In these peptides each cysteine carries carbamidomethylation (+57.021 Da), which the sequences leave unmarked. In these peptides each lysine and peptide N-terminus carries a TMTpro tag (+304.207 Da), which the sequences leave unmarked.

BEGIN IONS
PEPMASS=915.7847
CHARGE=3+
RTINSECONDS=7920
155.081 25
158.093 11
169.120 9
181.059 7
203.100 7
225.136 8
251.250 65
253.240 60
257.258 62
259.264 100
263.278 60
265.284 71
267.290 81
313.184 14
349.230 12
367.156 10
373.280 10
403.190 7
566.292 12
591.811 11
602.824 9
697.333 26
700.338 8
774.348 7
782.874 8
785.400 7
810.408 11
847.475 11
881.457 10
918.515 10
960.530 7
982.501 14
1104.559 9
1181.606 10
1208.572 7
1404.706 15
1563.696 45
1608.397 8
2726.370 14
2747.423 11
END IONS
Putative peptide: TCMIATISPGMASCENTLNTLR
Chance of being right: 90%
PTMs: only the fixed ones
Molecular formula: C106[13C]7H194N30[15N]2O38S4
Monoisotopic mass: 2744.3290 Da
Precursor mass error: +1.2 ppm
Explained intensity: 15%
Cleavages seen: 7 of 21
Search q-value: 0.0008
Measured neutral mass: 2744.332 Da
Order not shown by the fragments: T1-C2, I7-S8, P9-C14, E15-R22
Peak annotations: 158.093 (y1-NH3+), 566.292 (b2+), 697.333 (b3+), 810.408 (b4+), 881.457 (b5+), 960.530 (y8+), 982.501 (b6+), 1563.696 (y14+)

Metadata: Organism: Cricetulus griseus. The enzyme used for digestion was trypsin. Instrument | timsTOF Pro.